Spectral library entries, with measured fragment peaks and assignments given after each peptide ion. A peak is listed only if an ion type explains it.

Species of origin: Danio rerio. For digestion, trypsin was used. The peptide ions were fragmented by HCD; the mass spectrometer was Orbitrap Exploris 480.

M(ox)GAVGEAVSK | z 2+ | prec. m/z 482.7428
129.102 <0.484> "y1-H2O"
130.087 <0.140> "y1-NH3"
141.066 <0.137> "b2-CH4SO"
147.113 <0.343> "y1"
177.069 <0.179> "a2"
205.064 <0.716> "b2"
212.103 <0.219> "b3-CH4SO"
216.135 <0.106> "y2-H2O"
234.145 <0.524> "y2"
248.106 <0.095> "a3"
258.109 <0.158> "int GEA"
276.102 <0.537> "b3"
311.174 <0.046> "b4-CH4SO"
333.215 <0.135> "y3"
357.178 <0.197> "int AVGE"
375.174 <0.042> "b4"
404.252 <0.202> "y4"
450.744 <0.522> "prec-CH4SO(2+)"
474.229 <0.130> "prec-NH3(2+)"
497.234 <0.067> "b6-CH4SO"
533.299 <0.112> "y5"
568.274 <0.162> "b7-CH4SO"
572.310 <0.048> "y6-H2O"
590.316 <1.000> "y6"
667.343 <0.070> "b8-CH4SO"
689.384 <0.674> "y7"
731.347 <0.050> "b8"
760.425 <0.218> "y8"
817.442 <0.296> "y9"
Estimated confidence: very strong

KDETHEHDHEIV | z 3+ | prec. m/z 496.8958
110.071 <0.828> "imm H"
118.086 <0.308> "y1"
226.120 <0.096> "b2-H2O"
231.170 <0.202> "y2"
244.130 <0.104> "b2"
362.151 <0.130> "b6-NH3(2+)"
488.191 <0.125> "b8-NH3(2+)"
491.219 <0.089> "prec-NH3(3+)"
519.192 <0.108> "int HEHD"
556.232 <0.127> "b9-H2O(2+)"
556.724 <0.378> "b9-NH3(2+)"
565.237 <0.781> "b9(2+)"
611.277 <0.107> "b5"
620.754 <0.159> "b10-H2O(2+)"
621.246 <0.367> "b10-NH3(2+)"
629.759 <1.000> "b10(2+)"
975.383 <0.132> "b8-NH3"
992.407 <0.223> "b8"
Estimated confidence: very strong